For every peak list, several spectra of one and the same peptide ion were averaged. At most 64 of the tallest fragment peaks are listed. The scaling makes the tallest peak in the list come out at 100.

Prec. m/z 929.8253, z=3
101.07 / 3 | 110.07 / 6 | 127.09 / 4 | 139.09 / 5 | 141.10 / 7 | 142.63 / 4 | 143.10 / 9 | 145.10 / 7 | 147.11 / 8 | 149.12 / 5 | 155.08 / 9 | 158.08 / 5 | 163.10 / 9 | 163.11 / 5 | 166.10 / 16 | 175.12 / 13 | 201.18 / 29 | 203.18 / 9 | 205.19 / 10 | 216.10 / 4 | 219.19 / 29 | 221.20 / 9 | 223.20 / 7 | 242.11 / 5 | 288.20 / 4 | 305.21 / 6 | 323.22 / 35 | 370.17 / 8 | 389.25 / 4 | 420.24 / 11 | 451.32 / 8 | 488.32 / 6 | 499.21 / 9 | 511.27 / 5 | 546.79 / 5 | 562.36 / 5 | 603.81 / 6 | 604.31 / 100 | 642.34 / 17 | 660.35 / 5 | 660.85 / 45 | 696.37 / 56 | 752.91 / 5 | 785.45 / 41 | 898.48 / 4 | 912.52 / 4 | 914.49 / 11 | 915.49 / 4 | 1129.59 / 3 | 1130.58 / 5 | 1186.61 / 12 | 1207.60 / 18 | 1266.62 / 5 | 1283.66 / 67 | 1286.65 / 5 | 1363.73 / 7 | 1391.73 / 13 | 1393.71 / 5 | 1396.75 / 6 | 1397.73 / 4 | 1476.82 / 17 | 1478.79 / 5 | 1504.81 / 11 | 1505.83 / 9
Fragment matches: y1 +R = 175.12; y2 +L = 288.20; y3 +T = 389.25; y4 +V = 488.32; y7 +PAE = 785.45; y8 +E = 914.49; y10 +SQ = 1129.59; y11 +G = 1186.61; y12 +P = 1283.66; y12++ = 642.34; y13 +L = 1396.75; b2 +(+304.21)-TR = 562.36; b6++ = 511.27; b7++ +A = 546.79; b8 +D = 1207.60; b8++ = 604.31; b9++ +L = 660.85; b10 +A = 1391.73; b10++ = 696.37; b11 +L = 1504.81; b11++ = 752.91; y12-NH3 = 1266.62; a10 = 1363.73; a11 = 1476.82; PG-CO internal = 127.09; PG internal = 155.08; SQ internal = 216.10; PGS internal = 242.11; PGSQ internal = 370.17; PGSQE internal = 499.21; imm. Q = 101.07; cleaved tag = 305.21; y8 iso1 = 915.49; y10 iso1 = 1130.58; b11 iso1 = 1505.83
Candidate sequences:
1) (+304.21)-TRPC(+57.02)TTADLALPGSQEPAEVTLR - 99%
Molecular formula: C111[13C]7H199N34[15N]O40S | Matched intensity: 67% | Backbone bonds with an ion: 15 of 22 | Protein match: Anaerobic glycerol-3-phosphate dehydrogenase subunit A (glpA, P0A9C0) | Location: 376-398 | Order taken from the database: T1-R2, P3-T6, S14-Q15, P17-E19

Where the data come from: Taxonomy: Escherichia coli. The data were collected using HCD fragmentation.